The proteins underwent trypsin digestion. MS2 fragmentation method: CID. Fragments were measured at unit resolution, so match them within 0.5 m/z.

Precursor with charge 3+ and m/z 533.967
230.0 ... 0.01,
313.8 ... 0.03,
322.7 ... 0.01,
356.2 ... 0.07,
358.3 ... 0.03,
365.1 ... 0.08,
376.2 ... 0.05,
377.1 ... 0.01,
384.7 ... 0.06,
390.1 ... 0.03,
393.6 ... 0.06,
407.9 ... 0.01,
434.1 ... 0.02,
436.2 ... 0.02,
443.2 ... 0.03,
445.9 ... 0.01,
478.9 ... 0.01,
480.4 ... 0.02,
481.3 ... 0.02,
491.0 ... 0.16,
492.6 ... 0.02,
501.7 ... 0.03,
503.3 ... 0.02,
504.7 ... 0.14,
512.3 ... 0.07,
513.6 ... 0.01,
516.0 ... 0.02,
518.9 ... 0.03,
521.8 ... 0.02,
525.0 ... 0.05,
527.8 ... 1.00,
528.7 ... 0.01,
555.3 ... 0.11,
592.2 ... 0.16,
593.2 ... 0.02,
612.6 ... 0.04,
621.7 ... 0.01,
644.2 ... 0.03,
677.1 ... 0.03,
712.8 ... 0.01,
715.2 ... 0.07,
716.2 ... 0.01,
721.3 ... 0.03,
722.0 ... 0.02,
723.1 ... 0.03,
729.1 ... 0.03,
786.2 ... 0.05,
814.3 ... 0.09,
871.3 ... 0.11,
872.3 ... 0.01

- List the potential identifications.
  (+229.16)-NAGTAAVGHTDK(+229.16) - 0.99

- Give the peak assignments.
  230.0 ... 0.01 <n/a>,
313.8 ... 0.03 <n/a>,
322.7 ... 0.01 <n/a>,
356.2 ... 0.07 <n/a>,
358.3 ... 0.03 <n/a>,
365.1 ... 0.08 <y4++>,
376.2 ... 0.05 <y1>,
377.1 ... 0.01 <y1 isotope>,
384.7 ... 0.06 <n/a>,
390.1 ... 0.03 <n/a>,
393.6 ... 0.06 <y5++>,
407.9 ... 0.01 <n/a>,
434.1 ... 0.02 <n/a>,
436.2 ... 0.02 <n/a>,
443.2 ... 0.03 <y6++>,
445.9 ... 0.01 <n/a>,
478.9 ... 0.01 <n/a>,
480.4 ... 0.02 <n/a>,
481.3 ... 0.02 <n/a>,
491.0 ... 0.16 <y2>,
492.6 ... 0.02 <n/a>,
501.7 ... 0.03 <n/a>,
503.3 ... 0.02 <n/a>,
504.7 ... 0.14 <b9++>,
512.3 ... 0.07 <n/a>,
513.6 ... 0.01 <n/a>,
516.0 ... 0.02 <n/a>,
518.9 ... 0.03 <n/a>,
521.8 ... 0.02 <n/a>,
525.0 ... 0.05 <n/a>,
527.8 ... 1.00 <prec-H2O+++>,
528.7 ... 0.01 <n/a>,
555.3 ... 0.11 <b10++>,
592.2 ... 0.16 <y3>,
593.2 ... 0.02 <n/a>,
612.6 ... 0.04 <b11++>,
621.7 ... 0.01 <n/a>,
644.2 ... 0.03 <b5>,
677.1 ... 0.03 <n/a>,
712.8 ... 0.01 <n/a>,
715.2 ... 0.07 <b6>,
716.2 ... 0.01 <b6 isotope>,
721.3 ... 0.03 <n/a>,
722.0 ... 0.02 <n/a>,
723.1 ... 0.03 <n/a>,
729.1 ... 0.03 <y4>,
786.2 ... 0.05 <y5>,
814.3 ... 0.09 <b7>,
871.3 ... 0.11 <b8>,
872.3 ... 0.01 <b8 isotope>

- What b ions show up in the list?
  b5, b6, b7, b8, b9, b10 and b11.